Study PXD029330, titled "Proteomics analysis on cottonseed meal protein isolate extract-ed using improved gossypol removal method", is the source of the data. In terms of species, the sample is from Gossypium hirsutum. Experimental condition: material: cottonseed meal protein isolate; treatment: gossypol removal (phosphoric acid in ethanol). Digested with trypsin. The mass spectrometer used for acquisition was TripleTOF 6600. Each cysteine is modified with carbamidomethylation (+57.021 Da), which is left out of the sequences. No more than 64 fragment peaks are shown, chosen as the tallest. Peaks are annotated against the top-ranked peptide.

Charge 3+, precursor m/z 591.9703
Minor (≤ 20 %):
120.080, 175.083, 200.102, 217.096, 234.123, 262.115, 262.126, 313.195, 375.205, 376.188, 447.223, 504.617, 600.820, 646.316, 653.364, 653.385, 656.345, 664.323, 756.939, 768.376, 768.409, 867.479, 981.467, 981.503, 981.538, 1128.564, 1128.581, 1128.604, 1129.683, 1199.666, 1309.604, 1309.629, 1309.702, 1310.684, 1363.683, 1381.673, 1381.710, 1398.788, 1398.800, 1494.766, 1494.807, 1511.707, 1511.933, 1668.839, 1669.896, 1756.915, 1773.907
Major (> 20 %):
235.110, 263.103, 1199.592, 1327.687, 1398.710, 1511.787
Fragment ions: 120.080 (immonium F), 200.102 (internal-AQ), 235.110 (a2), 263.103 (b2), 376.188 (b3), 447.223 (b4), 646.316 (b6), 653.364 (y5), 768.409 (y6), 867.479 (y7), 981.503 (y8), 1128.581 (y9), 1327.687 (y11), 1381.673 (y12-NH3), 1398.710 (y12), 1494.766 (y13-NH3), 1511.787 (y13)
Likeliest peptide: N[Deamidated]FLAQAFNVDHDIIR
Reliability: 0.95
Formula: C80H120N22O24 | Calculated mass: 1772.8846 Da | Share of listed intensity explained: 67% | Bonds covered: 8 of 14 | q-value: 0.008 | Measured neutral mass: 1772.889 Da | Order not fixed by the main ion series: N1-F2, Q5-A6, H11-R15